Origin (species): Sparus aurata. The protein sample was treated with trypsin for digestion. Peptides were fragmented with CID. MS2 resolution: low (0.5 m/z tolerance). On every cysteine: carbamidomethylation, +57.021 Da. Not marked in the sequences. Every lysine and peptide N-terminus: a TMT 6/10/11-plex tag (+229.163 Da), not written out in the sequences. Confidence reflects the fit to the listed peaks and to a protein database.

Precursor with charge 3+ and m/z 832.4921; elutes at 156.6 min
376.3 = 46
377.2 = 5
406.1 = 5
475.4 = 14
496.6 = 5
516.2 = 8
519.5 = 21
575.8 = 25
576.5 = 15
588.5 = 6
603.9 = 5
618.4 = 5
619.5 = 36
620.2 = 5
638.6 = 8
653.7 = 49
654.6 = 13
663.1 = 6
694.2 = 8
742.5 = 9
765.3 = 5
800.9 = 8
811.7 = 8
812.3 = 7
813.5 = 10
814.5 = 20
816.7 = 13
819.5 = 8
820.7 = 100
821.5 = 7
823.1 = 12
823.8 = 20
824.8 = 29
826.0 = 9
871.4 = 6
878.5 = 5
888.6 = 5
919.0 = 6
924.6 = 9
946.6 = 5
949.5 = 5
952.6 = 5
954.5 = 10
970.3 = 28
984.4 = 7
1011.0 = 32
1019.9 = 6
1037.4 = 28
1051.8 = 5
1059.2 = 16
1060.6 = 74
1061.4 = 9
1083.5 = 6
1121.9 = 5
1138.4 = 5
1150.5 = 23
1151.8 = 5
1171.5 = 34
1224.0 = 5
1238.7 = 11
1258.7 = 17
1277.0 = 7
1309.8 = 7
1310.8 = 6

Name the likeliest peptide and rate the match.
NPATVVLLLSSPEEDILVK, almost certain

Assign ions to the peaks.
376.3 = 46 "y1"
377.2 = 5 "y1 iso1"
406.1 = 5 "none"
475.4 = 14 "y2"
496.6 = 5 "none"
516.2 = 8 "none"
519.5 = 21 "b8^2+"
575.8 = 25 "b9^2+"
576.5 = 15 "none"
588.5 = 6 "y3"
603.9 = 5 "none"
618.4 = 5 "none"
619.5 = 36 "b10^2+"
620.2 = 5 "none"
638.6 = 8 "none"
653.7 = 49 "b11-18^2+"
654.6 = 13 "none"
663.1 = 6 "b11^2+"
694.2 = 8 "none"
742.5 = 9 "none"
765.3 = 5 "none"
800.9 = 8 "none"
811.7 = 8 "none"
812.3 = 7 "none"
813.5 = 10 "none"
814.5 = 20 "none"
816.7 = 13 "y5"
819.5 = 8 "none"
820.7 = 100 "none"
821.5 = 7 "none"
823.1 = 12 "none"
823.8 = 20 "none"
824.8 = 29 "none"
826.0 = 9 "none"
871.4 = 6 "none"
878.5 = 5 "none"
888.6 = 5 "none"
919.0 = 6 "none"
924.6 = 9 "b7"
946.6 = 5 "none"
949.5 = 5 "none"
952.6 = 5 "none"
954.5 = 10 "b16^2+"
970.3 = 28 "none"
984.4 = 7 "none"
1011.0 = 32 "b17^2+"
1019.9 = 6 "none"
1037.4 = 28 "b8"
1051.8 = 5 "b18-18^2+"
1059.2 = 16 "none"
1060.6 = 74 "b18^2+"
1061.4 = 9 "none"
1083.5 = 6 "none"
1121.9 = 5 "none"
1138.4 = 5 "none"
1150.5 = 23 "none"
1151.8 = 5 "none"
1171.5 = 34 "y8"
1224.0 = 5 "none"
1238.7 = 11 "none"
1258.7 = 17 "y9"
1277.0 = 7 "none"
1309.8 = 7 "none"
1310.8 = 6 "none"